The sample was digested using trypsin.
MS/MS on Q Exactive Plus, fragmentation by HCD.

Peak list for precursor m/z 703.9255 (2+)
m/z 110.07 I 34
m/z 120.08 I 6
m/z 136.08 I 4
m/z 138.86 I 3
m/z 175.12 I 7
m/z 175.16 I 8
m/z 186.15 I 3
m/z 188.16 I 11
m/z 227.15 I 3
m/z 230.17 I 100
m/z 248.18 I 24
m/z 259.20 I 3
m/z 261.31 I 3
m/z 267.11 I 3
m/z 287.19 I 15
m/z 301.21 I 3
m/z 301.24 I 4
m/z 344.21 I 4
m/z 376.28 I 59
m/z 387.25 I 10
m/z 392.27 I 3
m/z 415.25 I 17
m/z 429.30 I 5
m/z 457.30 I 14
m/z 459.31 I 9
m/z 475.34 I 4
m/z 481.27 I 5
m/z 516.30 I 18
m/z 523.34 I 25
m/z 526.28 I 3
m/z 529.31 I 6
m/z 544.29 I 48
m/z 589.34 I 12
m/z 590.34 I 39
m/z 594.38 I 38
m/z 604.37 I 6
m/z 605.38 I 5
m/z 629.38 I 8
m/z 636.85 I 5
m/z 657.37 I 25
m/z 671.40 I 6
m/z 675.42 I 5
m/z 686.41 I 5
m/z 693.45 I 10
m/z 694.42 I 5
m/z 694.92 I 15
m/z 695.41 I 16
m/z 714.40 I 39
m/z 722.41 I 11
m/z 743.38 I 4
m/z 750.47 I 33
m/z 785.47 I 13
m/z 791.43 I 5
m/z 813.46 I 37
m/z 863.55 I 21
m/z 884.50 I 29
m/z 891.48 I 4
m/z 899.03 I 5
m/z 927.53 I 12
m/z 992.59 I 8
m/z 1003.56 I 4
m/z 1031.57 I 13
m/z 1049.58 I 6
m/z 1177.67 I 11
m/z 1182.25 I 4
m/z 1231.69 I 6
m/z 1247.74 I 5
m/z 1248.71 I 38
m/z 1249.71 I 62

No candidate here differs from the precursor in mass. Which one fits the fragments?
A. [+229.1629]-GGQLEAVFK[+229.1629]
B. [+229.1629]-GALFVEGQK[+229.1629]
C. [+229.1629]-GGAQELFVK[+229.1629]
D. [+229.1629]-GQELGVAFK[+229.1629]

It's D: [+229.1629]-GQELGVAFK[+229.1629]. b and y ions matched in the spectrum: 8 for A, 3 for B, 7 for C and 15 for D.

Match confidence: almost certain, 99%
Assignments:
120.08,immonium F
230.17,cleaved tag
259.20,a1
287.19,b1
376.28,y1
387.25,a2
415.25,b2
516.30,a3
523.34,y2
526.28,b3-H2O
544.29,b3
594.38,y3
629.38,a4
657.37,b4
686.41,a5
693.45,y4
694.92,precursor-H2O^2+
695.41,precursor-NH3^2+
714.40,b5
750.47,y5
785.47,a6
813.46,b6
863.55,y6
884.50,b7
992.59,y7
1031.57,b8